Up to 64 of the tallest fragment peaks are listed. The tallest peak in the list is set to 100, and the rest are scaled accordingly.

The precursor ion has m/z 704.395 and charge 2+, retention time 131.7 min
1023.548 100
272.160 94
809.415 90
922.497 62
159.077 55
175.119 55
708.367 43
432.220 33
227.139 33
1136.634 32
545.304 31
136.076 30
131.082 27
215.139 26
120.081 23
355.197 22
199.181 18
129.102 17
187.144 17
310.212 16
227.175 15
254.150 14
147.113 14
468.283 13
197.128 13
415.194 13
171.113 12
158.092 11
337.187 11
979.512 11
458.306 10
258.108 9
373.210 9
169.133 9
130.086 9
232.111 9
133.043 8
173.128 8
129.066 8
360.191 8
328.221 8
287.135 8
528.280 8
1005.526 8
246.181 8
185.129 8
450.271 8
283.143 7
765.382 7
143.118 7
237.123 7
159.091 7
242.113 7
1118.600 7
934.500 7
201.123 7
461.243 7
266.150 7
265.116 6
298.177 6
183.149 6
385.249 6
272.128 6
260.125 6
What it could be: {"SALLTLTYLGAER": "secure, 99%"}
Chemical formula: C63H106N16O20; Theoretical neutral mass: 1406.7769 Da; Protein match: Enoyl-[acyl-carrier-protein] reductase [NADH] (fabI, B4EWL3); Species: Proteus mirabilis; Measured neutral mass: 1406.775 Da; Cleavage: one end was not made by the enzyme; Order not shown by the fragments: S1-A2, G10-E12
Fragment matches: y1 175.119, y4 432.220, y5 545.304, y6 708.367, y7 809.415, y8 922.497, y9 1023.548, y10 1136.634, b2 159.077, b3 272.160, b4 385.249, y1-NH3 158.092, y2-NH3 287.135, y4-NH3 415.194, y5-NH3 528.280, b3-H2O 254.150, b5-H2O 468.283, a2 131.082, internal GA 129.066, internal LG-CO 143.118, internal LG 171.113, internal AL 185.129, internal LT-CO 187.144, internal LT-H2O 197.128, internal LL-CO 199.181, internal LT 215.139, internal LL 227.175, internal TY-CO 237.123, internal GAE 258.108, internal TY 265.116, internal LLT-H2O 310.212, internal LLT 328.221, immonium Y 136.076

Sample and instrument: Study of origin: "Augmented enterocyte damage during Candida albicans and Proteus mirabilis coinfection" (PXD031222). Species listed for the study: Candida albicans and Proteus mirabilis HI4320. The sample: strain: HI4320; medium: KBM cell culture medium; treatment: none (unconditioned medium); time: 5 h. The protease here was trypsin. Mass spectrometer: Q Exactive HF.